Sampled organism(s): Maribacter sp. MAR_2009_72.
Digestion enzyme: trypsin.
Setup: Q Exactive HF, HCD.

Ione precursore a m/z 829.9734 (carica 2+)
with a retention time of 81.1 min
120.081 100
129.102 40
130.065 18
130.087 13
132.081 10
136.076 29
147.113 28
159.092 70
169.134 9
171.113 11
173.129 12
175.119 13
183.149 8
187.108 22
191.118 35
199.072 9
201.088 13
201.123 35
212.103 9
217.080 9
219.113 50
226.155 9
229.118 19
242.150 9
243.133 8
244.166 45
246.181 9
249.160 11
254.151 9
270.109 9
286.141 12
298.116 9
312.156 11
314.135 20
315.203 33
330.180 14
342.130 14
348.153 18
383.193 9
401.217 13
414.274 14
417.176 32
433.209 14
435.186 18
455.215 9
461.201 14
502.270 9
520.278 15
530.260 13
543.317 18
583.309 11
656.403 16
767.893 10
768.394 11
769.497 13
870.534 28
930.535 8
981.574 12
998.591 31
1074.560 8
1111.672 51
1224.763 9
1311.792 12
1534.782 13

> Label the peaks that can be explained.
147.113 [y1] | 244.166 [y2] | 315.203 [y3] | 414.274 [y4] | 543.317 [y5] | 656.403 [y6] | 870.534 [y8] | 998.591 [y9] | 1111.672 [y10] | 1224.763 [y11] | 1311.792 [y12] | 219.113 [b2] | 348.153 [b3] | 435.186 [b4] | 129.102 [y1-H2O] | 130.087 [y1-NH3] | 226.155 [y2-H2O] | 981.574 [y9-NH3] | 417.176 [b4-H2O] | 530.260 [b5-H2O] | 191.118 [a2] | 171.113 [internal-VA] | 173.129 [internal-SI-CO] | 199.072 [internal-ES-H2O] | 201.088 [internal-AE] | 201.123 [internal-SI] | 217.080 [internal-ES] | 229.118 [internal-EV] | 242.150 [internal-LQ] | 243.133 [internal-IE] | 120.081 [F immonium]

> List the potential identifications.
FAESILQTLIEVAPK, 0.99

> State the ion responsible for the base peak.
The peak at m/z 120.081 comes from F immonium, that is, the immonium ion of phenylalanine.

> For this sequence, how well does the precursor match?
The error is +1.9 ppm, given a calculated m/z of 829.9718.

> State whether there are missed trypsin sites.
No.